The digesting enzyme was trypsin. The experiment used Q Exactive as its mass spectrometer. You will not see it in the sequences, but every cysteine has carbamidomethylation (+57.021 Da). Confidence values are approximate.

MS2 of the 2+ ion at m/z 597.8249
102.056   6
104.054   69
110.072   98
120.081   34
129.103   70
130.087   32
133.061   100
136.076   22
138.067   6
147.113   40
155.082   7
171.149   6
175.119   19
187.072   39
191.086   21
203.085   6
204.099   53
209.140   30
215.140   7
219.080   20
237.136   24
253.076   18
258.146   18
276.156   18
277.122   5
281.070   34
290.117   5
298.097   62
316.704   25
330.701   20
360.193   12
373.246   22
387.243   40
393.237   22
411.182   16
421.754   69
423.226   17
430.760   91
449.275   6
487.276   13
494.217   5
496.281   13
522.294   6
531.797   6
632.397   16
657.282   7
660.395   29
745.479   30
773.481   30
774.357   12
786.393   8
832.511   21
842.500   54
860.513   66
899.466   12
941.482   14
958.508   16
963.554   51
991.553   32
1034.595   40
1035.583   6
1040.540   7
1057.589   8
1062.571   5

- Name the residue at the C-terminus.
  That is asparagine (N).

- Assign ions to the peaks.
  133.061 y(1) | 110.072 Imm-H | 430.760 b(8)^2 | 421.754 b(8)-H2O^2 | 104.054 Imm-M | 860.513 b(8) | 842.500 b(8)-H2O | 204.099 y(2) | 963.554 a(9) | 387.243 b(7)^2 | 187.072 y(2)-NH3 | 991.553 b(9) | 209.140 a(2) | 773.481 b(7) | 660.395 b(6) | 237.136 b(2) | 393.237 b(3) | 191.086 internal-SM-CO | 219.080 internal-SM | 330.701 b(6)^2 | 632.397 a(6) | 958.508 y(9) | 941.482 y(9)-NH3 | 487.276 b(9)-H2O^2 | 496.281 b(9)^2 | 1057.589 y(10) | 155.082 internal-PG | 531.797 b(10)^2 | 203.085 internal-MA | 290.117 internal-SMA

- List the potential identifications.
  * HVRPGLLSMAN 99%

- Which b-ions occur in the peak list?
  b2, b3, b6, b7, b8, b9 and b10.

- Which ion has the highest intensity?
  The peak at m/z 133.061 is assigned to y(1), which represents the last residue (N), charge 1+.

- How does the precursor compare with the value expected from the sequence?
  The mass error is +1.1 ppm, as the calculated m/z is 597.8242.

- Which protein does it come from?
  Peptidyl-prolyl cis-trans isomerase, mitochondrial (csr-1, P10255), residues 147 to 157.